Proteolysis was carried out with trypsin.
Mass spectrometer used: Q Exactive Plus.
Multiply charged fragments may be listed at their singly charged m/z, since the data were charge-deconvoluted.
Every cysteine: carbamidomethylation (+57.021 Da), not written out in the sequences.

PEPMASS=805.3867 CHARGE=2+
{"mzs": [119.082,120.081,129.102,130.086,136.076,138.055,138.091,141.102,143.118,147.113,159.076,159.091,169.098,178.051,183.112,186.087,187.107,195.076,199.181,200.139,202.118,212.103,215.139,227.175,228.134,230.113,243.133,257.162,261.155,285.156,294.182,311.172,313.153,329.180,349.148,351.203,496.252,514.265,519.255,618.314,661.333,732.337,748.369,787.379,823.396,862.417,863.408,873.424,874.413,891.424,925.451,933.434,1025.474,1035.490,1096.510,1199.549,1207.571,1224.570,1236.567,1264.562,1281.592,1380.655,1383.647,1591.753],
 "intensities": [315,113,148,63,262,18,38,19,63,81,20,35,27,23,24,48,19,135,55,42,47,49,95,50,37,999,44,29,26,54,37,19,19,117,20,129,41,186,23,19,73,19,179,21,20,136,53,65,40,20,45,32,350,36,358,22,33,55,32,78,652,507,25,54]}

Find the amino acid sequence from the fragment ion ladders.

The precursor has m/z 805.3867 and charge 2+, which gives a neutral mass of 1608.759 Da.

y series from the C-terminal end, starting value H2O + H+ (19.018):
y1 147.113: +128.095 = K
y2 294.182: +147.069 = F
y3 351.203: +57.021 = G
y5 661.333: +310.130 = a gap, perhaps F + Y
y? 1025.474: +364.141 = residues not identified by this step
y? 1224.570: +199.096 = a gap, perhaps A + Q
y? 1281.592: +57.022 = G
y? 1380.655: +99.063 = V
End of the y ladder to MH+: 229.11 = a gap, perhaps Q + T

b series read N-terminus first; origin at a proton (1.007):
b2 230.113: +229.106 = a gap, perhaps Q + T
b3 329.180: +99.067 = V
b5 514.265: +185.085 = a gap, perhaps A + N, or G + Q
b7 748.369: +234.104 = a gap, perhaps A + Y, or F + S, or H + P
b8 862.417: +114.048 = N
b10 1096.510: +234.093 = a gap, perhaps A + Y, or F + S, or H + P

The complement of y 1224.570 lies 128.06 from b 514.265: Q
The complement of y 1025.474 lies 71.03 from b 514.265: A
The complement of y 1025.474 lies 163.07 from b 748.369: Y
The complement of y 661.333 lies 87.02 from b 862.417: S
The complement of y 661.333 lies 147.07 from b 1096.510: F
The complement of y 351.203 lies 163.06 from b 1096.510: Y

What the steps support is (229.106 Da)VGQAYNSFYGFK; they leave the rest open.

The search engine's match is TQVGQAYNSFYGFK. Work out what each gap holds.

229.106: TQ, 229.106 by calculation
The peptide's calculated mass is 1608.757 Da.

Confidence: confident, 99%
Identified fragments: 120.081 (imm. F), 129.102 (y1-H2O), 130.086 (y1-NH3), 136.076 (imm. Y), 147.113 (y1), 186.087 (internal-GQ), 200.139 (internal-QV-CO), 202.118 (a2), 212.103 (b2-H2O), 228.134 (internal-QV), 230.113 (b2), 285.156 (internal-QVG), 294.182 (y2), 311.172 (b3-H2O), 329.180 (b3), 349.148 (internal-AYN), 351.203 (y3), 496.252 (b5-H2O), 514.265 (b5), 661.333 (y5), 748.369 (b7), 862.417 (b8), 1025.474 (y8), 1096.510 (b10), 1224.570 (y10), 1264.562 (y11-NH3), 1281.592 (y11), 1380.655 (y12)